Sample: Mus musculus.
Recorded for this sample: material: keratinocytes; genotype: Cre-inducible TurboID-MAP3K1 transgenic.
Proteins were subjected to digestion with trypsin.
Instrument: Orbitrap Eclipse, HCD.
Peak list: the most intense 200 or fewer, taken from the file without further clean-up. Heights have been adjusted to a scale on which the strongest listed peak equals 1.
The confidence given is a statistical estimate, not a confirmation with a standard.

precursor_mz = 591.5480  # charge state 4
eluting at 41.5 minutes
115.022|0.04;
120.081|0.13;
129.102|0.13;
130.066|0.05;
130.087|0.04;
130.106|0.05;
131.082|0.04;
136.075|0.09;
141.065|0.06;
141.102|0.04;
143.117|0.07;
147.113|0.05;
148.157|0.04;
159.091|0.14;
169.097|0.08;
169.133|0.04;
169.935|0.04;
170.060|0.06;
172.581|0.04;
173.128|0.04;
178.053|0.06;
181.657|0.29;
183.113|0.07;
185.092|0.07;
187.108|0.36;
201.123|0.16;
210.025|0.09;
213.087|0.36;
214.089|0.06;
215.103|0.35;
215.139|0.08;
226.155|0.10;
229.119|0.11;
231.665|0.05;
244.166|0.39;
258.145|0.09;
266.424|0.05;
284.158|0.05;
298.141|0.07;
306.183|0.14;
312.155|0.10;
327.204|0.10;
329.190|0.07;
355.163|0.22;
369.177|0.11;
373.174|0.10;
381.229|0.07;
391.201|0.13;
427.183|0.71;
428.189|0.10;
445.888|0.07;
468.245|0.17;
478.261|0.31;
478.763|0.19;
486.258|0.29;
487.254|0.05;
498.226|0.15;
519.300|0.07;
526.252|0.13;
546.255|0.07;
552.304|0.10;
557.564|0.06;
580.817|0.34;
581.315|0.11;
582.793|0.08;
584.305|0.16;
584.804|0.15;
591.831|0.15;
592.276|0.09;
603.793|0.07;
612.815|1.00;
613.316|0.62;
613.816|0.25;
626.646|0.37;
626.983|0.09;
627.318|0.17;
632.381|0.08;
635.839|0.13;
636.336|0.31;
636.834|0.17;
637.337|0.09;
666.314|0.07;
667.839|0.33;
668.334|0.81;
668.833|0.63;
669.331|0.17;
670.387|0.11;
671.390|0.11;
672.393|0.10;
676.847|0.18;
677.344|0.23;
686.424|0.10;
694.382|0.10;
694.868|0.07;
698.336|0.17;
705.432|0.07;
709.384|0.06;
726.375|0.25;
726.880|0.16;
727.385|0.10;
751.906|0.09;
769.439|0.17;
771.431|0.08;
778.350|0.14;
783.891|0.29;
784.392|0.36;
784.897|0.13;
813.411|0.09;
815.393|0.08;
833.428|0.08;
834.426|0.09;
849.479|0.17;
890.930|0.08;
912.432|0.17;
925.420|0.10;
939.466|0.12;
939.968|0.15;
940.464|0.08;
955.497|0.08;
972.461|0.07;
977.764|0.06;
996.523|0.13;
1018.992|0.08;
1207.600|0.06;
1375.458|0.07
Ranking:
1. VDISAPDVDVQGPDWHLKM[+15.9949]PK [very high, 99%]
Modified residues: oxidation on M19
Calculated mass: 2362.1627 Da
Precursor mass error: +0.1 ppm
Matched intensity: 69%
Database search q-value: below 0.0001
Species: Mus musculus
Precursor neutral mass: 2362.163 Da
Stretches of unproven order: V1-D2, I3-A5, P13-D14
Assigned peaks: y1 = 147.113, y2 = 244.166, y3 = 391.201, y4 = 519.300, y5 = 632.381, y6 = 769.439, y7 2+ = 478.261, y9 2+ = 584.305, y10 2+ = 612.815, y11 2+ = 676.847, y12 2+ = 726.375, y13 2+ = 783.891, y14 2+ = 833.428, y15 2+ = 890.930, y16 2+ = 939.466, y16 3+ = 626.646, b2 = 215.103, b5 = 486.258, b7 = 698.336, b9 = 912.432, y1-H2O = 129.102, y1-NH3 = 130.087, y2-H2O = 226.155, y3-CH4SO = 327.204, y9-CH4SO 2+ = 552.304, y10-NH3 = 1207.600, y10-CH4SO 2+ = 580.817, y11-H2O 2+ = 667.839, y11-NH3 2+ = 668.334, y12-CH4SO 2+ = 694.382, b5-H2O = 468.245, a2 = 187.108, internal AP-CO = 141.102, internal AP = 169.097, internal IS-CO = 173.128, internal IS-H2O = 183.113, internal PD-CO = 185.092, internal IS = 201.123, internal PD = 213.087, internal DI = 229.119, internal PDV = 312.155, internal PDVD = 427.183, internal PDVDV = 526.252, W immonium = 159.091, internal PD M+1 = 214.089, internal PDVD M+1 = 428.189, y7 2+ M+1 = 478.763, y10-CH4SO 2+ M+1 = 581.315, y9 2+ M+1 = 584.804, y10 2+ M+1 = 613.316, y10 2+ M+2 = 613.816, y16 3+ M+1 = 626.983, y16 3+ M+2 = 627.318, y11-NH3 2+ M+1 = 668.833, y11-NH3 2+ M+2 = 669.331, y11 2+ M+1 = 677.344, y12 2+ M+1 = 726.880, y12 2+ M+2 = 727.385, y13 2+ M+1 = 784.392, y13 2+ M+2 = 784.897, y16 2+ M+1 = 939.968, y16 2+ M+2 = 940.464